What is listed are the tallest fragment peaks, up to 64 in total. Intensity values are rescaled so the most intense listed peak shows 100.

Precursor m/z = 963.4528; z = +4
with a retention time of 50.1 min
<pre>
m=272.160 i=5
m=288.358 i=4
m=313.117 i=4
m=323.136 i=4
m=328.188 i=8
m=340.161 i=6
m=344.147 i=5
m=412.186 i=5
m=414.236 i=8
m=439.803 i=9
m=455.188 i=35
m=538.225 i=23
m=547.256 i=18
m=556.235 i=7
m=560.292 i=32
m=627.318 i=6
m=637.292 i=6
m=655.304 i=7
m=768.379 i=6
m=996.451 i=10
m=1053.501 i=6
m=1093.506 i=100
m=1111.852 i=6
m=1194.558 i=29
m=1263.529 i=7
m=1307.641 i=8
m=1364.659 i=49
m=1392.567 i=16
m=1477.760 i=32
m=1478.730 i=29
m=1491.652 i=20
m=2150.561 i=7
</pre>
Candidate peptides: {"DIVEDEDDDFLKGEVPQNDTVIGITPSSFDTHFR": "strong, 90%"}
Mods: none | Chemical formula: C168H252N42O62 | Calculated mass: 3849.7857 Da | Precursor mass error: -0.9 ppm | Bonds covered: 9 of 33 | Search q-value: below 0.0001 | Precursor neutral mass: 3849.782 Da | Stretches of unproven order: D1-V3, E4-G13, E14-V21, S27-D30, T31-R34
Peak identities:
1093.506  y9
1364.659  y12
455.188  int PQND
560.292  y4
1477.760  y13
1194.558  y10
1491.652  b13
547.256  y9++
996.451  y8
414.236  int KGEV
1307.641  y11
328.188  b3
655.304  int PQNDTV
556.235  int PQNDT
340.161  int PQN
272.160  int GIT
344.147  int VED

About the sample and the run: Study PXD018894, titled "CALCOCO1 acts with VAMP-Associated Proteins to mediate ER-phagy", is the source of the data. Sample species: Homo sapiens. Experimental condition: strain: Flp-In T-REx HEK293; material: cell lysate; genotype: stable expression of EGFP-CALCOCO1; treatment: bait: EGFP-CALCOCO1; extract: GFP immunoprecipitate. The proteins underwent trypsin digestion. Spectra were recorded on Q Exactive using HCD fragmentation.